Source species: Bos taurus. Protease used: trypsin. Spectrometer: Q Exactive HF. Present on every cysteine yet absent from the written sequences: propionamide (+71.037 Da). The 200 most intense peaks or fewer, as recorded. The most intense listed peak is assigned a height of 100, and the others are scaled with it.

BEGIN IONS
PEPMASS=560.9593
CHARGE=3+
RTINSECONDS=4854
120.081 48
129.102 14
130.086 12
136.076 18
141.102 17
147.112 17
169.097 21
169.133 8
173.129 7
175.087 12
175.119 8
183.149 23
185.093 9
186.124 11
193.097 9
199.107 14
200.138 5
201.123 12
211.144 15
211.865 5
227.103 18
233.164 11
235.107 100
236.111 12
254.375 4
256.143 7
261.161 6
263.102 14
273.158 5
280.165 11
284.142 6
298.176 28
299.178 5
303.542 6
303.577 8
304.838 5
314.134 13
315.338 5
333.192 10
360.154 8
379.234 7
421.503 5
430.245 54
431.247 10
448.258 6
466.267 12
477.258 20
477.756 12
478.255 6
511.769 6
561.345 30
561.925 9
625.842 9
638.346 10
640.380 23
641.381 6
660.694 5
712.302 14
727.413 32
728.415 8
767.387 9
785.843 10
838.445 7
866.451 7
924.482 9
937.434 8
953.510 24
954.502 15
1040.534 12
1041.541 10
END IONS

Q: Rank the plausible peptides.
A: DFPAPLSPESPLPWK
P(correct): 99%

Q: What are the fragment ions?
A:
120.08 → imm. F
129.10 → y1-18
130.09 → y1-17
141.10 → int PA-28
147.11 → y1
169.10 → int PA
173.13 → int LS-28
183.15 → int PL-28
185.09 → int SP
199.11 → int PE-28
201.12 → int LS
211.14 → int PL
227.10 → int PE
235.11 → a2
236.11 → a2 iso1
263.10 → b2
280.17 → int PLS-18
298.18 → int PLS
299.18 → int PLS iso1
314.13 → int SPE
333.19 → y2
360.15 → b3
379.23 → int PAPL
430.25 → y3
431.25 → y3 iso1
466.27 → int PAPLS
477.26 → y8^2
477.76 → y8^2 iso1
478.26 → y8^2 iso2
511.77 → y9-18^2
625.84 → y11^2
640.38 → y5
641.38 → y5 iso1
727.41 → y6
728.42 → y6 iso1
838.45 → y7-18
953.51 → y8
1040.53 → y9
1041.54 → y9 iso1

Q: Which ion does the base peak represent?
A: That's a2 at m/z 235.107, in other words the first 2 residues (DF), charge 1+, minus CO.